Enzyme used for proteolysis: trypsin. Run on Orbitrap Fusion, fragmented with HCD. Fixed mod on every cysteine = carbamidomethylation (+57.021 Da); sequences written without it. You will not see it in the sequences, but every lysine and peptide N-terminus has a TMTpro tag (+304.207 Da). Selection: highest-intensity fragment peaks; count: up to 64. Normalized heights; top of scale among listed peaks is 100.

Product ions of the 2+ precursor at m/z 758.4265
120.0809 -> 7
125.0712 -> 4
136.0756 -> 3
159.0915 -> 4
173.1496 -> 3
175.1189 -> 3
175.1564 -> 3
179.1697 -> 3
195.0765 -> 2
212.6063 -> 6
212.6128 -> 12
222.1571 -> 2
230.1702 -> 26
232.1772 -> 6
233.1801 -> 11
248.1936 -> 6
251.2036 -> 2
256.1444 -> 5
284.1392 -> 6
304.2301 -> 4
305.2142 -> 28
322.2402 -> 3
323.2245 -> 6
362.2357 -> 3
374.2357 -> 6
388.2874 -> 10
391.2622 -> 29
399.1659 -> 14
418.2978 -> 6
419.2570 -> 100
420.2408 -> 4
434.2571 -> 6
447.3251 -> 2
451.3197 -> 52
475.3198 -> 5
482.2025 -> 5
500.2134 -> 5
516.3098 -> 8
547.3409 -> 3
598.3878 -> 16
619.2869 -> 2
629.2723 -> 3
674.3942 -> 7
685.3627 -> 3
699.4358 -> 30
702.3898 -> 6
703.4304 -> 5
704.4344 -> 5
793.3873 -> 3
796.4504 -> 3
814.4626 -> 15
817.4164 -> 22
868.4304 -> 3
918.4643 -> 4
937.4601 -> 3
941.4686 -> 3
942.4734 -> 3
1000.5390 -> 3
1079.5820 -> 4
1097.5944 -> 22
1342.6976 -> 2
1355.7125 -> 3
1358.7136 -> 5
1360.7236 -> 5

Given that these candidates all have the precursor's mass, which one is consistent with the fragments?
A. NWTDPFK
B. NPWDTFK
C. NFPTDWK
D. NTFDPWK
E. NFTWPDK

Answer B: NPWDTFK. Matching b and y ions: 5 for A, 11 for B, 3 for C, 3 for D and 3 for E.

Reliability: 99%
Annotated peaks:
451.32: y1
598.39: y2
699.44: y3
814.46: y4
1000.54: y5
1097.59: y6
419.26: b1
516.31: b2
702.39: b3
817.42: b4
918.46: b5
796.45: y4-H2O
1079.58: y6-H2O
685.36: b3-NH3
391.26: a1
674.39: a3
256.14: int. PW-CO
284.14: int. PW
399.17: int. PWD
500.21: int. PWDT
120.08: imm. F
159.09: imm. W
305.21: intact tag